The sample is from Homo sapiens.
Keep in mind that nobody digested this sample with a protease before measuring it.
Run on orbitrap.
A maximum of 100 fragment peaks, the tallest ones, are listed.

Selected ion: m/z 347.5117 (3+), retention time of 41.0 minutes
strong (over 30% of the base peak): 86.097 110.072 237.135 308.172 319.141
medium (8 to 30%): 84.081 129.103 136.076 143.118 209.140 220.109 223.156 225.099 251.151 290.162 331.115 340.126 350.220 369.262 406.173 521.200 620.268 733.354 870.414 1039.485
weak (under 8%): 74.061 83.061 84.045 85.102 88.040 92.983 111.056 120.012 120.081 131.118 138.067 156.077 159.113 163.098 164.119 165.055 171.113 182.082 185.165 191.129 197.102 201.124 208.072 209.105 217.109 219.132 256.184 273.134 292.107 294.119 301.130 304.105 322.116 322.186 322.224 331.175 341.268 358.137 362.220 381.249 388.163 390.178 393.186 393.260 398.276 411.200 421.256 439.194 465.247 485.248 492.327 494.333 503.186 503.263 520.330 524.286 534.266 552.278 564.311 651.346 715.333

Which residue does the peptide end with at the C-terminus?
Tyrosine, i.e. Y.

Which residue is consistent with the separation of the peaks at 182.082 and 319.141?
gap=137.059; residue=histidine (H); residue mass=137.059

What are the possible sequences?
AVHLVDSHY
Assignment confidence: 0.99

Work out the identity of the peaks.
Imm-L/I at 86.10, Imm-D at 88.04, Imm-H at 110.07, Imm-Y at 136.08, a2 at 143.12, b2 at 171.11, y1 at 182.08, internal SH-CO at 197.10, internal VH-CO at 209.14, internal HL-CO at 223.16, internal SH at 225.10, internal VH at 237.14, internal HL at 251.15, b3-H2O at 290.16, y2-H2O at 301.13, b3 at 308.17, y2 at 319.14, internal DSH-H2O at 322.12, internal DSH at 340.13, internal VHL at 350.22, y3-H2O at 388.16, a4 at 393.26, y3 at 406.17, b4 at 421.26, internal VDSH at 439.19, internal HLVD at 465.25, y8²⁺ at 485.25, a5 at 492.33, y4-H2O at 503.19, b5 at 520.33, y4 at 521.20, y5 at 620.27, y6 at 733.35, y7 at 870.41

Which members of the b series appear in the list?
b2, b3, b4 and b5.